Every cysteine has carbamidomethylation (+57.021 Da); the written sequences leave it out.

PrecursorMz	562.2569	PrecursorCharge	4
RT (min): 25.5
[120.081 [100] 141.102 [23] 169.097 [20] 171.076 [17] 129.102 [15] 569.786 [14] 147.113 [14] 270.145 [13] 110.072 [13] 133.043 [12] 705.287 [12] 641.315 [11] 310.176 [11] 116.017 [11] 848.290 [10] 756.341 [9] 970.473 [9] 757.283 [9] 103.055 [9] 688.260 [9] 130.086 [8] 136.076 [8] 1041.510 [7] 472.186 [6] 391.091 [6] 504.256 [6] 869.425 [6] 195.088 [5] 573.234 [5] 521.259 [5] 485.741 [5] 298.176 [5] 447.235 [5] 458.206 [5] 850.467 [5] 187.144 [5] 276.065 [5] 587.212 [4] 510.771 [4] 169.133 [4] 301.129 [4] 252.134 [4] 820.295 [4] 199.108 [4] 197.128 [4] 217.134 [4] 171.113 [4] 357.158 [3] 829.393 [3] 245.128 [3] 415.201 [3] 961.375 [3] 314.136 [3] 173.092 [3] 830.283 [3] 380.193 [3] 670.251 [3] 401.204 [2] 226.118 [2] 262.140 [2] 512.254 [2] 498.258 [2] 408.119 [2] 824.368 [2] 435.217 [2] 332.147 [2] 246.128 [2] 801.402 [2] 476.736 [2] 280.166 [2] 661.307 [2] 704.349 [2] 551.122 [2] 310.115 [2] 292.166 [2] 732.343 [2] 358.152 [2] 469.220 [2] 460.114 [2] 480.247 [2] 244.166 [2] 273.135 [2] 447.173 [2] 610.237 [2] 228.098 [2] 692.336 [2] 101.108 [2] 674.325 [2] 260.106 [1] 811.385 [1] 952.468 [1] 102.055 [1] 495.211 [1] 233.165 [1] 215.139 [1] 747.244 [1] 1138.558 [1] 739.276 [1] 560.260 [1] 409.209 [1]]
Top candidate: TPVCDDCIFPATIDHGHYK (99%)
PTMs: only the fixed ones; Formula: C98H144N26O31S2; Calculated mass: 2244.9932 Da; Precursor mass error: +2.3 ppm; Bond coverage: 17 of 18; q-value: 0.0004; Taxon: Equus caballus; Precursor neutral mass: 2244.998 Da
Explained peaks:
- imm K, 101.108
- imm H, 110.072
- imm F, 120.081
- y1-H2O, 129.102
- y1-NH3, 130.086
- imm C(cam), 133.043
- imm Y, 136.076
- internal PA-CO, 141.102
- y1, 147.113
- internal PA, 169.097
- internal PV-CO, 169.133
- a2, 171.113
- internal AT, 173.092
- internal TI-CO, 187.144
- internal HG, 195.088
- internal PV, 197.128
- b2, 199.108
- internal TI, 215.139
- internal FP-CO, 217.134
- internal FP, 245.128
- internal PAT-H2O, 252.134
- internal VC, 260.106
- internal PAT, 270.145
- internal HY-CO, 273.135
- internal CD, 276.065
- b3-H2O, 280.166
- y2-H2O, 292.166
- b3, 298.176
- internal HY, 301.129
- internal DHG, 310.115
- y2, 310.176
- internal HGH, 332.147
- internal PVC, 357.158
- internal GHY, 358.152
- y10+++, 380.193
- internal CDD, 391.091
- internal ATID, 401.204
- y7++, 435.217
- internal DHGH, 447.173
- y3, 447.235
- b4, 458.206
- internal PVCD, 472.186
- y8-H2O++, 476.736
- y8++, 485.741
- internal HGHY, 495.211
- internal PATID, 498.258
- y4, 504.256
- y9-H2O++, 512.254
- y9++, 521.259
- internal CDDC, 551.122
- y10++, 569.786
- b5, 573.234
- internal PVCDD, 587.212
- y5, 641.315
- b6-H2O, 670.251
- b6, 688.260
- internal PVCDDC, 747.244
- y6, 756.341
- a7, 820.295
- b7-H2O, 830.283
- b7, 848.290
- y7, 869.425
- y8-H2O, 952.468
- b8, 961.375
- y8, 970.473
- y9, 1041.510
- y10, 1138.558

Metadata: The specimen is from Equus caballus. The sample: material: synovial fluid; extract: ProteoMiner depleted. The digesting enzyme was trypsin. The mass spectrometer was Q Exactive.